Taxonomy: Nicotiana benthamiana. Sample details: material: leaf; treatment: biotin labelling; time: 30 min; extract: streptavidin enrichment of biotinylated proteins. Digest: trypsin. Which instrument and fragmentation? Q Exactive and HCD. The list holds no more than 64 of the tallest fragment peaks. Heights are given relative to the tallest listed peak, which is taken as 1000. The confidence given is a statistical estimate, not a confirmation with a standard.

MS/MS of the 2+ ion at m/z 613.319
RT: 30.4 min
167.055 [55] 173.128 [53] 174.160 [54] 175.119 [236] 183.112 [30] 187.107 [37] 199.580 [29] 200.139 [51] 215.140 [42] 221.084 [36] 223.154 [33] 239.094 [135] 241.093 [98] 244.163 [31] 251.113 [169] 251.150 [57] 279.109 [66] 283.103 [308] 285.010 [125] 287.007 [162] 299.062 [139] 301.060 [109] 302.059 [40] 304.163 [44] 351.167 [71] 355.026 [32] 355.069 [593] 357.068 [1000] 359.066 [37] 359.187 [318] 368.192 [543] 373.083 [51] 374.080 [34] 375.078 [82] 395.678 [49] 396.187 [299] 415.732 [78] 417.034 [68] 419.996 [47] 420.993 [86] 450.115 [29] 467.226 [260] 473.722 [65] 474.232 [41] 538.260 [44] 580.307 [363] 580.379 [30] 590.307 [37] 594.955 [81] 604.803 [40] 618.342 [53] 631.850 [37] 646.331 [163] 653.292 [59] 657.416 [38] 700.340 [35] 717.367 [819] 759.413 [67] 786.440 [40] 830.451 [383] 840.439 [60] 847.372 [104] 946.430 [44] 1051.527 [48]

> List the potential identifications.
(-17.03)-QGNIIHLYER
Est. probability: 99%

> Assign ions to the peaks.
175.119 y1; 304.163 y2; 467.226 y3; 580.307 y4; 717.367 y5; 359.187 y5²⁺; 830.451 y6; 415.732 y6²⁺; 283.103 b3; 396.187 b4; 646.331 b6; 759.413 b7; 1051.527 b9; 700.340 y5-NH3; 368.192 a4; 604.803 prec-NH3²⁺; 223.154 IH-CO internal; 251.150 IH internal

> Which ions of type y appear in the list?
y1, y2, y3, y4, y5 and y6.

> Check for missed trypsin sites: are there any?
None were missed.

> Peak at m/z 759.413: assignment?
The peak at m/z 759.413 is b7: the first 7 residues (QGNIIHL), charge 1+.

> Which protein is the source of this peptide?
Methylcrotonoyl-CoA carboxylase subunit alpha, mitochondrial (LOC104216169, A0A1U7VDQ2, Nicotiana sylvestris), residues 255 to 264 (not unique: other genes encoding it, 2).